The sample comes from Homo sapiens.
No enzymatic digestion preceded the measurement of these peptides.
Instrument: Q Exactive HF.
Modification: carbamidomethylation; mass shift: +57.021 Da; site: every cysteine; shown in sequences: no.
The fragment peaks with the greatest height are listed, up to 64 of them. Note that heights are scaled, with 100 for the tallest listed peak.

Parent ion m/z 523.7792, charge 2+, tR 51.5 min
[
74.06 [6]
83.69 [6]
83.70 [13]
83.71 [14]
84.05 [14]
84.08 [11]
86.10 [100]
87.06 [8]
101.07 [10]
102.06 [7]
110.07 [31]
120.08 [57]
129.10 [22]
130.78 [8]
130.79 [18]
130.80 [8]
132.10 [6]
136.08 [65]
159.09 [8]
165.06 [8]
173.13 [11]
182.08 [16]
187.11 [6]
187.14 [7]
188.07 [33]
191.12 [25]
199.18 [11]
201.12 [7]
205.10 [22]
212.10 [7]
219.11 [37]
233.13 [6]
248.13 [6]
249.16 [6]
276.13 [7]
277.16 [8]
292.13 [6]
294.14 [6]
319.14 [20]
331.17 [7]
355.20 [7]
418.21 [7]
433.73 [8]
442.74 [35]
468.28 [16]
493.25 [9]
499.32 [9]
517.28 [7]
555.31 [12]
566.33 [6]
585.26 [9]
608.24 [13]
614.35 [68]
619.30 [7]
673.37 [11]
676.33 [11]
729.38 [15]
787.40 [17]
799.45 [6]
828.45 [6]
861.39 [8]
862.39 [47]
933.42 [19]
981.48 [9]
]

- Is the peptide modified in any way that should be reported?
  No, there is none to report.

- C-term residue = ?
  Glutamine, i.e. Q.

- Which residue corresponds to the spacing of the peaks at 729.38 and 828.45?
  It works out to 99.07, which fits valine (V) (residue mass 99.07).

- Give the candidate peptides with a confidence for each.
  FAVDPEKIQ (confidence 0.95)

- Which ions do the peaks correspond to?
  L/I immonium at 86.10 | y5 at 614.35 | F immonium at 120.08 | b2 at 219.11 | a2 at 191.12 | b7 at 787.40 | int PEKI at 468.28 | y6 at 729.38 | E-H2O immonium at 84.05 | K-NH3 immonium at 84.08 | Q immonium at 101.07 | int PEK at 355.20 | E immonium at 102.06 | y7 at 828.45

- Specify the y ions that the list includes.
  y5, y6 and y7.